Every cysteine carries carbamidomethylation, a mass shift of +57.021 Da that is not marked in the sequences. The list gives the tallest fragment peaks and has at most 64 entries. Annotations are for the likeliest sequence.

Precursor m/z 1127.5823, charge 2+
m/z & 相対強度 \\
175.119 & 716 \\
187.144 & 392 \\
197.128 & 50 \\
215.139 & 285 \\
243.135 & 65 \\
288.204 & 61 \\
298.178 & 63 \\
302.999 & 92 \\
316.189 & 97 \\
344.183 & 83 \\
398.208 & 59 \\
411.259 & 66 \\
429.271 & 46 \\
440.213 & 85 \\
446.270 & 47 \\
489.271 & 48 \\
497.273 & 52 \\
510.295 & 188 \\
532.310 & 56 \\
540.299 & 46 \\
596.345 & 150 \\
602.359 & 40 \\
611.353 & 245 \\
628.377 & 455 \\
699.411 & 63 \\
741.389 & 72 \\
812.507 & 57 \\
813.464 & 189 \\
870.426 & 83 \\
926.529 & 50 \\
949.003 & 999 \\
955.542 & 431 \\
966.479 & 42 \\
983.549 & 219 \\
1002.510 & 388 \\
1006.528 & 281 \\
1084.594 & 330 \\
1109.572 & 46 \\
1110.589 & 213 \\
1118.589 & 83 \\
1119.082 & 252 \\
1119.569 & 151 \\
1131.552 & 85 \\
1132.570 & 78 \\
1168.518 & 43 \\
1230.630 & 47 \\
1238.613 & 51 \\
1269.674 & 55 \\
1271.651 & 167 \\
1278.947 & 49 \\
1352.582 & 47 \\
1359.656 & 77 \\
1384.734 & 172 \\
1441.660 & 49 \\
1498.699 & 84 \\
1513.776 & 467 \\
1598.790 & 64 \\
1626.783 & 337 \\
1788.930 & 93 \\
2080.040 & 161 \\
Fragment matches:
175.119: y1
215.139: a2
243.135: b2
288.204: y2
611.353: y6-NH3
628.377: y6
741.389: b7
813.464: y8
870.426: b8
926.529: y9
949.003: y18^2+
966.479: b9-NH3
983.549: y10
1006.528: y19^2+
1118.589: precursor-H2O^2+
1119.082: precursor-NH3^2+
1271.651: y12
1384.734: y13
1513.776: y14
1598.790: a15
1626.783: b15
2080.040: b20
Candidate sequences: {"LEDAGVRELCQGLGQPGSVLR": "secure, 99%"}
Formula: C94H160N30O32S
Calculated monoisotopic mass: 2253.1536 Da
Cleavages seen: 11 of 20
Protein match: Ribonuclease inhibitor (RNH1, P13489)
Protein positions: 353-373
Organism: Homo sapiens
Neutral mass: 2253.150 Da
Stretches of unproven order: L1-E2, A4-R7, C10-Q11, G14-Q15, P16-V19

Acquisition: The sample comes from Homo sapiens. Sample conditions: material: cell line; strain: JHOS2. Digestion was done with trypsin. Precursor fragmentation: HCD.